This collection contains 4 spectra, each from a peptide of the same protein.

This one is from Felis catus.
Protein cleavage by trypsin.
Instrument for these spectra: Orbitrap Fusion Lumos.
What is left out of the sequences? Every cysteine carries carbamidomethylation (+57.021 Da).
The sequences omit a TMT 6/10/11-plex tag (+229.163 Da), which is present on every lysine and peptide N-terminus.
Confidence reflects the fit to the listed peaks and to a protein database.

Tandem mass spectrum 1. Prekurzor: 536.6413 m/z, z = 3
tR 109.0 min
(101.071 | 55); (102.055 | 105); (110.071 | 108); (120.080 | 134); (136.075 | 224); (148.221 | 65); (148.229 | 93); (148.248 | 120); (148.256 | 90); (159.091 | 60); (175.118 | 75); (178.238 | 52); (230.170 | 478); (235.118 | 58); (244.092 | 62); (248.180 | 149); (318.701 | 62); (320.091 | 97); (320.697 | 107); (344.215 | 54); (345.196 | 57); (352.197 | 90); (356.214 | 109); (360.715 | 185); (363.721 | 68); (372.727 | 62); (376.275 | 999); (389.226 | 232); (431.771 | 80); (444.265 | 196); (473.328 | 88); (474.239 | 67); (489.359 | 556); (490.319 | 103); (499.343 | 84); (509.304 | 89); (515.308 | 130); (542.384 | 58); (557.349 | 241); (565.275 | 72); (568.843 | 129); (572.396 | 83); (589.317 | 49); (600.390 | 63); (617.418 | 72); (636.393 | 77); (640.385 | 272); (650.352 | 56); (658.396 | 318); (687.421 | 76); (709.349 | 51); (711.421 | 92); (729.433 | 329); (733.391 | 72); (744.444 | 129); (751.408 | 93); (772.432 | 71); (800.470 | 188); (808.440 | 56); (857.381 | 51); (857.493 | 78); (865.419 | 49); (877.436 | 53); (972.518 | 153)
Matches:
1. DVITAAGDM[+15.9949]LK: 99%
Peak labels: y1 at 376.275 | y2 at 489.359 | y3 at 636.393 | y3(2+) at 318.701 | y5 at 808.440 | b1 at 345.196 | b2 at 444.265 | b3 at 557.349 | b4 at 658.396 | b5 at 729.433 | b6 at 800.470 | b7 at 857.493 | b8 at 972.518 | y3-64 at 572.396 | y4-64 at 687.421 | y5-64 at 744.444 | b4-18 at 640.385 | b5-18 at 711.421 | p-64(3+) at 515.308 | int. AGD at 244.092 | int. GDM[+15.9949] at 320.091 | tag ion at 230.170

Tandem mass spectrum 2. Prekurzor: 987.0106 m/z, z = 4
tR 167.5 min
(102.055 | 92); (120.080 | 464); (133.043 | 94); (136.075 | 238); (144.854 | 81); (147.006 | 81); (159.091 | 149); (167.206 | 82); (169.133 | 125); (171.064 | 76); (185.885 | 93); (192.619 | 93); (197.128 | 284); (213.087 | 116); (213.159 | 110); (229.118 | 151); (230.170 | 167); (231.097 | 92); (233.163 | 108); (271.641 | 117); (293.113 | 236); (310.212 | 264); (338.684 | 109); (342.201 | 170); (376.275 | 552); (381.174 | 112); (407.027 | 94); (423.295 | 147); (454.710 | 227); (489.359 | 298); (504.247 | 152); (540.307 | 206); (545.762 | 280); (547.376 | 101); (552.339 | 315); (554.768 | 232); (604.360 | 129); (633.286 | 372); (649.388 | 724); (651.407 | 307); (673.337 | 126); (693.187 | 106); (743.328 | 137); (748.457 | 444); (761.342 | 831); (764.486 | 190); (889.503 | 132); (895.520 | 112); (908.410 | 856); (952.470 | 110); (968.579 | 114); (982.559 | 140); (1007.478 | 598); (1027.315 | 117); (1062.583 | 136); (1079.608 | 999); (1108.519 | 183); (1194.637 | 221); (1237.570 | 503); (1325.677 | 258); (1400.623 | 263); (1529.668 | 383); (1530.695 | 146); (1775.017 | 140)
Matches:
1. QCDQFVTEYEPVLIEVLVEVMDPSFVCLK: 99%
Peak labels: y1 at 376.275 | y2 at 489.359 | y3 at 649.388 | y4 at 748.457 | y5 at 895.520 | y6 at 982.559 | y7 at 1079.608 | y7(2+) at 540.307 | y8 at 1194.637 | y9 at 1325.677 | b3 at 633.286 | b4 at 761.342 | b5 at 908.410 | b6 at 1007.478 | b7 at 1108.519 | b8 at 1237.570 | b9 at 1400.623 | b10 at 1529.668 | y7-17 at 1062.583 | b4-18 at 743.328 | int. PV-28 at 169.133 | int. PV at 197.128 | int. DP at 213.087 | int. VL at 213.159 | int. EV at 229.118 | int. TE at 231.097 | int. EY at 293.113 | int. PVL at 310.212 | int. IEV at 342.201 | int. PVLI at 423.295 | int. PVLIE at 552.339 | int. PVLIEV at 651.407 | imm(E) at 102.055 | imm(F) at 120.080 | imm(C(cam)) at 133.043 | imm(Y) at 136.075 | tag ion at 230.170

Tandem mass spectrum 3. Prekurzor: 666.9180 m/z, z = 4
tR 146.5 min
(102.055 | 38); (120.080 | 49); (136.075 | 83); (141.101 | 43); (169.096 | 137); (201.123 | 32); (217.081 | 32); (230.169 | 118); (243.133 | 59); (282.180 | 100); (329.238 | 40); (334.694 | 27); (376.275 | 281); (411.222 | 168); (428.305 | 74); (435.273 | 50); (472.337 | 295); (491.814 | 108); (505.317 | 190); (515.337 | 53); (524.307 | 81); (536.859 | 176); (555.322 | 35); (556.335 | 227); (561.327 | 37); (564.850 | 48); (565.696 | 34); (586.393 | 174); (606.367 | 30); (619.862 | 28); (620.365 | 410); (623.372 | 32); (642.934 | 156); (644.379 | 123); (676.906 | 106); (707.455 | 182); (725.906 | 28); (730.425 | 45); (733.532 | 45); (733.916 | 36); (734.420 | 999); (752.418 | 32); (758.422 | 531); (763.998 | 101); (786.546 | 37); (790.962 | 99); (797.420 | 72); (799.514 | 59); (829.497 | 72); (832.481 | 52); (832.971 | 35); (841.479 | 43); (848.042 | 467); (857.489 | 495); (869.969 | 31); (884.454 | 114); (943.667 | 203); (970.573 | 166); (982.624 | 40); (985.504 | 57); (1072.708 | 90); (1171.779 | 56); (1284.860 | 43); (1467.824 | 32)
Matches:
1. VVSENVIPALELVEPIKK: 99%
Peak labels: y1 at 376.275 | y2 at 733.532 | y4 at 943.667 | y4(2+) at 472.337 | y5 at 1072.708 | y5(2+) at 536.859 | y6 at 1171.779 | y6(2+) at 586.393 | y7 at 1284.860 | y7(2+) at 642.934 | y8(2+) at 707.455 | y9(2+) at 763.998 | y10(2+) at 799.514 | y11(2+) at 848.042 | y11(3+) at 565.696 | b1 at 329.238 | b2 at 428.305 | b3 at 515.337 | b4 at 644.379 | b5 at 758.422 | b6 at 857.489 | b7 at 970.573 | a5 at 730.425 | a6 at 829.497 | int. PA-28 at 141.101 | int. PA at 169.096 | int. SE at 217.081 | int. LE at 243.133 | int. IPA at 282.180 | int. PALE at 411.222 | int. PALEL at 524.307 | int. PALELV at 623.372 | imm(E) at 102.055 | tag ion at 230.169

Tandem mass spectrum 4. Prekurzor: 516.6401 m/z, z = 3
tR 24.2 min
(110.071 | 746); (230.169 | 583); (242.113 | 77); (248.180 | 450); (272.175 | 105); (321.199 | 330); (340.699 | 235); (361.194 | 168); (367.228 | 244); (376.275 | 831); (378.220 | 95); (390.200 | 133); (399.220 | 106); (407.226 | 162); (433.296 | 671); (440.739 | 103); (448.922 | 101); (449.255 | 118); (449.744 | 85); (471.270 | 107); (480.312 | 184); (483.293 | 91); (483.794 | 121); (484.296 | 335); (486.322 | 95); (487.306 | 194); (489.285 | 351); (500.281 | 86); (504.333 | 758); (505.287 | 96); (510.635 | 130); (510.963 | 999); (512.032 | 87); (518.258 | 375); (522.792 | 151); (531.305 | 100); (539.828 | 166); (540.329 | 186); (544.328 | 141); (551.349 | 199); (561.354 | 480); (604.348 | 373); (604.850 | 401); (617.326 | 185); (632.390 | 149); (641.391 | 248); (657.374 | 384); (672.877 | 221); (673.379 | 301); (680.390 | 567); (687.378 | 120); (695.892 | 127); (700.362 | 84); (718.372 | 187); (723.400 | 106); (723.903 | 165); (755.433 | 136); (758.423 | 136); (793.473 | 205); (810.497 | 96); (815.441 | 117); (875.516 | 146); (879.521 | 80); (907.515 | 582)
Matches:
1. HLAELNHQK: 99%
Peak labels: y1 at 376.275 | y2 at 504.333 | y3 at 641.391 | y3(2+) at 321.199 | y4 at 755.433 | y4(2+) at 378.220 | b1 at 367.228 | b2 at 480.312 | b3 at 551.349 | b4 at 680.390 | b4(2+) at 340.699 | b5 at 793.473 | b6 at 907.515 | b7(2+) at 522.792 | y2-18 at 486.322 | y2-17 at 487.306 | a6 at 879.521 | p-18(3+) at 510.635 | p-17(3+) at 510.963 | imm(H) at 110.071 | tag ion at 230.169

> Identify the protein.
Prosaposin (PSAP, A0ABI7YHN0).

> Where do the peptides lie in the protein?
DVITAAGDMLK (115-125), HLAELNHQK (191-199), VVSENVIPALELVEPIKK (334-351), QCDQFVTEYEPVLIEVLVEVMDPSFVCLK (497-525).

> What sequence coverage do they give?
Covered: 67 of 571 residues = 12%.